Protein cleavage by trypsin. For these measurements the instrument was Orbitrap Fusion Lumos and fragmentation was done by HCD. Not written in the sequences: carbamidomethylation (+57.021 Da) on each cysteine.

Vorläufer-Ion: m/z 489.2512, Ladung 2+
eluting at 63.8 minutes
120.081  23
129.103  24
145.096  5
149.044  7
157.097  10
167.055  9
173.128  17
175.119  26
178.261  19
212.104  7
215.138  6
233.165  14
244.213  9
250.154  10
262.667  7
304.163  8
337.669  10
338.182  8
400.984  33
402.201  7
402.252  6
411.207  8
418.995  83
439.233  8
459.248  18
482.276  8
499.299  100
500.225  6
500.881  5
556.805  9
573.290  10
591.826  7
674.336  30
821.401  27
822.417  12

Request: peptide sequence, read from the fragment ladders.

The 2+ precursor at m/z 489.2512 corresponds to a neutral mass of 976.488 Da.

Starting from water plus a proton (19.018), the y series reads from the C-terminus:
y1 175.119: +156.101 = R
y3 459.248: +284.129 = a gap that may be F + H (this step gives no order)
y4 573.290: +114.042 = N
y5 674.336: +101.046 = T
y6 821.401: +147.065 = F
Taking the last y ion from MH+ leaves 156.09 = a gap that may be R, or G + V (this step gives no order)

b ladder, starting at 1.007 for a proton, read from the N-terminus:
b ion 157.097: +156.090 = a gap that may be R, or G + V (this step gives no order)
b ion 304.163: +147.066 = F

Combined: (156.090 Da)FTN(284.129 Da)R. These steps give only the mass of each gap.

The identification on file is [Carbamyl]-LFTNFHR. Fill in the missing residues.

Gap 156.090 -> [Carbamyl]-L (156.090)
Gap 284.129 -> FH (284.127)
Total: 976.488 Da calculated, 976.488 Da from the precursor.

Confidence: 85%
Fragment annotation: {"immonium F": 120.081, "a1": 129.103, "b1": 157.097, "y1": 175.119, "b2": 304.163, "y5²⁺": 337.669, "b6²⁺": 402.201, "y6²⁺": 411.207, "y3": 459.248, "internal TNFH": 500.225, "y4": 573.290, "y5": 674.336, "y6": 821.401}